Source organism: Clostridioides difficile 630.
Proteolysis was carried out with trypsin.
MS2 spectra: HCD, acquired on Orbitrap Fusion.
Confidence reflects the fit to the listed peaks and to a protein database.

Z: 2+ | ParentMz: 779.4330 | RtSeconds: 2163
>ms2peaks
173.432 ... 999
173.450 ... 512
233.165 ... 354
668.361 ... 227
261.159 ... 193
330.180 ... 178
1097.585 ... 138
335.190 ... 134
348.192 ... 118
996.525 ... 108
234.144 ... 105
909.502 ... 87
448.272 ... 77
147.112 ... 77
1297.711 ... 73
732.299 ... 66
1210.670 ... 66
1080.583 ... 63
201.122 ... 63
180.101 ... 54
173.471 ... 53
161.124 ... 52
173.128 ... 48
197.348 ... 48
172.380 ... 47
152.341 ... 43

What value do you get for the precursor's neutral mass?
That works out to 1556.851 Da: (m/z − 1.00728) × 2.

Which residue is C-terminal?
K, that is, lysine.

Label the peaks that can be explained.
233.165 is a2, 668.361 is y6, 261.159 is b2, 330.180 is b3-H2O, 1097.585 is y10, 335.190 is y3, 348.192 is b3, 996.525 is y9, 234.144 is y2, 909.502 is y8, 448.272 is y4, 147.112 is y1, 1297.711 is y12, 1210.670 is y11, 201.122 is internal SL, 173.128 is internal SL-CO

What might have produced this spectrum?
LFSLTSLQGYITSK
Estimated probability: 0.99

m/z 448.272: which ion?
What appears at m/z 448.272 is y4, namely the last 4 residues (ITSK), charge 1+.

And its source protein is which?
DNA topoisomerase (CD630_24040, Q181Z2), residues 278 to 291.